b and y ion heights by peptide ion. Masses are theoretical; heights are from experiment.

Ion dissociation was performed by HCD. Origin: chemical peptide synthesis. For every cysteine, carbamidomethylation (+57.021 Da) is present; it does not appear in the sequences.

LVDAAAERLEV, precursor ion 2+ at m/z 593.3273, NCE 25
BEGIN PEAKS
mass=118.086;height=42 <y1>
mass=213.160;height=608 <b2>
mass=247.129;height=40 <y2>
mass=328.187;height=288 <b3>
mass=360.213;height=18 <y3>
mass=394.219;height=9 <y7++>
mass=399.224;height=153 <b4>
mass=413.725;height=52 <b8++>
mass=429.738;height=5 <y8++>
mass=470.261;height=141 <b5>
mass=470.267;height=141 <b9++>
mass=487.251;height=20 <y9++>
mass=516.314;height=71 <y4>
mass=534.788;height=184 <b10++>
mass=536.785;height=26 <y10++>
mass=541.298;height=50 <b6>
mass=645.357;height=162 <y5>
mass=670.341;height=39 <b7>
mass=716.394;height=382 <y6>
mass=787.431;height=320 <y7>
mass=826.442;height=46 <b8>
mass=858.468;height=182 <y8>
mass=939.526;height=90 <b9>
mass=973.495;height=1000 <y9>
mass=1068.568;height=49 <b10>
mass=1072.563;height=52 <y10>
END PEAKS

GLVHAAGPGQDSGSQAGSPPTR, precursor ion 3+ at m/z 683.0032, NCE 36
BEGIN PEAKS
mass=171.113;height=67 <b2>
mass=175.119;height=115 <y1>
mass=235.640;height=165 <y4++>
mass=276.167;height=29 <y2>
mass=352.198;height=30 <b8++>
mass=373.219;height=176 <y3>
mass=380.709;height=34 <b9++>
mass=407.240;height=146 <b4>
mass=444.738;height=44 <b10++>
mass=470.272;height=637 <y4>
mass=478.277;height=248 <b5>
mass=502.251;height=44 <b11++>
mass=545.767;height=30 <b12++>
mass=549.314;height=280 <b6>
mass=557.304;height=164 <y5>
mass=574.278;height=22 <b13++>
mass=606.336;height=378 <b7>
mass=614.326;height=1000 <y6>
mass=685.363;height=762 <y7>
mass=703.389;height=22 <b8>
mass=760.410;height=145 <b9>
mass=813.421;height=227 <y8>
mass=888.469;height=130 <b10>
mass=900.453;height=116 <y9>
mass=957.475;height=175 <y10>
mass=1003.496;height=48 <b11>
mass=1044.507;height=97 <y11>
mass=1090.528;height=41 <b12>
mass=1147.549;height=41 <b13>
mass=1159.534;height=76 <y12>
mass=1234.581;height=35 <b14>
END PEAKS

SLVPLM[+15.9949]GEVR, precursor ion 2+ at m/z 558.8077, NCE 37
BEGIN PEAKS
mass=175.119;height=382 <y1>
mass=201.123;height=1000 <b2>
mass=274.187;height=176 <y2>
mass=300.192;height=89 <b3>
mass=360.689;height=36 <y6++>
mass=403.230;height=29 <y3>
mass=409.215;height=428 <y7++>
mass=458.750;height=32 <y8++>
mass=460.251;height=151 <y4>
mass=607.287;height=269 <y5>
mass=720.371;height=169 <y6>
mass=817.424;height=620 <y7>
mass=916.492;height=49 <y8>
END PEAKS

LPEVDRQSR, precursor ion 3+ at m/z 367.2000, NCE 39
BEGIN PEAKS
mass=175.119;height=1000 <y1>
mass=273.659;height=688 <y4++>
mass=380.707;height=466 <y6++>
mass=390.210;height=169 <y3>
mass=445.228;height=744 <y7++>
mass=493.754;height=471 <y8++>
END PEAKS

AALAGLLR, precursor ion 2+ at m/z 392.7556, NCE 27
BEGIN PEAKS
mass=143.081;height=209 <b2>
mass=175.119;height=77 <y1>
mass=229.658;height=1 <y4++>
mass=256.166;height=232 <b3>
mass=265.176;height=7 <y5++>
mass=288.203;height=37 <y2>
mass=321.719;height=73 <y6++>
mass=327.203;height=24 <b4>
mass=357.237;height=4 <y7++>
mass=384.224;height=4 <b5>
mass=401.287;height=39 <y3>
mass=458.309;height=767 <y4>
mass=497.308;height=2 <b6>
mass=529.346;height=1000 <y5>
mass=642.430;height=419 <y6>
mass=713.467;height=47 <y7>
END PEAKS

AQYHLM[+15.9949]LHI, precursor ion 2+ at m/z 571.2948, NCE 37
BEGIN PEAKS
mass=132.102;height=128 <y1>
mass=200.103;height=1000 <b2>
mass=269.161;height=756 <y2>
mass=363.166;height=69 <b3>
mass=382.245;height=125 <y3>
mass=390.215;height=194 <y6++>
mass=471.747;height=56 <y7++>
mass=500.225;height=254 <b4>
mass=529.280;height=201 <y4>
mass=613.309;height=291 <b5>
mass=642.364;height=260 <y5>
mass=760.345;height=358 <b6>
mass=779.423;height=130 <y6>
mass=873.429;height=122 <b7>
mass=942.487;height=56 <y7>
END PEAKS

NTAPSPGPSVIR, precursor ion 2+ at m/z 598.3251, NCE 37
BEGIN PEAKS
mass=175.119;height=58 <y1>
mass=216.098;height=502 <b2>
mass=287.135;height=69 <b3>
mass=288.203;height=17 <y2>
mass=314.692;height=5 <y6++>
mass=363.219;height=266 <y7++>
mass=384.188;height=4 <b4>
mass=387.271;height=11 <y3>
mass=406.735;height=41 <y8++>
mass=455.261;height=26 <y9++>
mass=474.303;height=15 <y4>
mass=490.780;height=7 <y10++>
mass=571.356;height=77 <y5>
mass=628.378;height=110 <y6>
mass=725.430;height=388 <y7>
mass=812.462;height=126 <y8>
mass=909.515;height=1000 <y9>
mass=980.552;height=117 <y10>
END PEAKS

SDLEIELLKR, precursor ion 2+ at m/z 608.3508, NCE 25
BEGIN PEAKS
mass=175.119;height=179 <y1>
mass=203.066;height=118 <b2>
mass=303.214;height=122 <y2>
mass=316.150;height=258 <b3>
mass=329.716;height=5 <y5++>
mass=386.258;height=57 <y6++>
mass=416.298;height=122 <y3>
mass=445.193;height=397 <b4>
mass=450.779;height=153 <y7++>
mass=507.321;height=1000 <y8++>
mass=529.382;height=188 <y4>
mass=558.277;height=114 <b5>
mass=564.835;height=125 <y9++>
mass=658.425;height=541 <y5>
mass=687.320;height=79 <b6>
mass=771.509;height=478 <y6>
mass=800.404;height=56 <b7>
mass=900.551;height=274 <y7>
mass=913.488;height=32 <b8>
mass=1013.635;height=65 <y8>
mass=1041.583;height=4 <b9>
mass=1128.662;height=3 <y9>
END PEAKS

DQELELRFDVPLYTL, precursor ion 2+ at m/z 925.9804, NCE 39
BEGIN PEAKS
mass=132.102;height=100 <y1>
mass=233.150;height=258 <y2>
mass=244.093;height=255 <b2>
mass=373.135;height=227 <b3>
mass=486.219;height=59 <b4>
mass=615.262;height=67 <b5>
mass=728.346;height=18 <b6>
mass=884.447;height=81 <b7>
mass=1031.516;height=185 <b8>
mass=1146.543;height=1000 <b9>
mass=1245.611;height=145 <b10>
mass=1455.748;height=36 <b12>
END PEAKS

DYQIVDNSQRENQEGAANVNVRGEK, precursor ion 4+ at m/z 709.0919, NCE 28
BEGIN PEAKS
mass=147.113;height=49 <y1>
mass=279.098;height=187 <b2>
mass=407.156;height=389 <b3>
mass=458.254;height=69 <y8++>
mass=493.773;height=37 <y9++>
mass=520.240;height=145 <b4>
mass=557.802;height=116 <y11++>
mass=622.323;height=82 <y12++>
mass=633.652;height=31 <y17+++>
mass=662.663;height=45 <y18+++>
mass=700.677;height=190 <y19+++>
mass=702.389;height=114 <y6>
mass=739.020;height=460 <y20+++>
mass=743.374;height=37 <y14++>
mass=772.043;height=1000 <y21+++>
mass=801.458;height=45 <y7>
mass=809.737;height=854 <y22+++>
mass=852.423;height=292 <y23+++>
mass=915.501;height=108 <y8>
mass=986.538;height=62 <y9>
mass=1108.026;height=73 <y20++>
mass=1114.596;height=37 <y11>
mass=1157.560;height=52 <y21++>
END PEAKS

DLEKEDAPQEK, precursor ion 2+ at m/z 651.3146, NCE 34
BEGIN PEAKS
mass=147.113;height=251 <y1>
mass=229.118;height=605 <b2>
mass=276.155;height=256 <y2>
mass=358.161;height=134 <b3>
mass=401.185;height=7 <b7++>
mass=404.214;height=72 <y3>
mass=449.711;height=15 <b8++>
mass=472.738;height=379 <y8++>
mass=486.256;height=38 <b4>
mass=501.267;height=1000 <y4>
mass=537.259;height=161 <y9++>
mass=572.304;height=683 <y5>
mass=578.262;height=7 <b10++>
mass=593.801;height=150 <y10++>
mass=615.298;height=175 <b5>
mass=687.331;height=404 <y6>
mass=730.325;height=217 <b6>
mass=801.362;height=354 <b7>
mass=816.373;height=708 <y7>
mass=898.415;height=37 <b8>
mass=944.468;height=447 <y8>
mass=1026.474;height=52 <b9>
mass=1073.511;height=231 <y9>
mass=1155.516;height=25 <b10>
END PEAKS

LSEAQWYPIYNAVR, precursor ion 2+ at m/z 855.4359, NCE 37
BEGIN PEAKS
mass=175.119;height=117 <y1>
mass=201.123;height=68 <b2>
mass=274.187;height=12 <y2>
mass=330.166;height=60 <b3>
mass=345.224;height=32 <y3>
mass=401.203;height=65 <b4>
mass=416.737;height=10 <y7++>
mass=459.267;height=43 <y4>
mass=529.262;height=26 <b5>
mass=622.331;height=75 <y5>
mass=715.341;height=23 <b6>
mass=735.415;height=40 <y6>
mass=832.468;height=1000 <y7>
mass=878.404;height=11 <b7>
mass=995.531;height=551 <y8>
mass=1181.610;height=396 <y9>
mass=1309.669;height=100 <y10>
mass=1380.706;height=53 <y11>
END PEAKS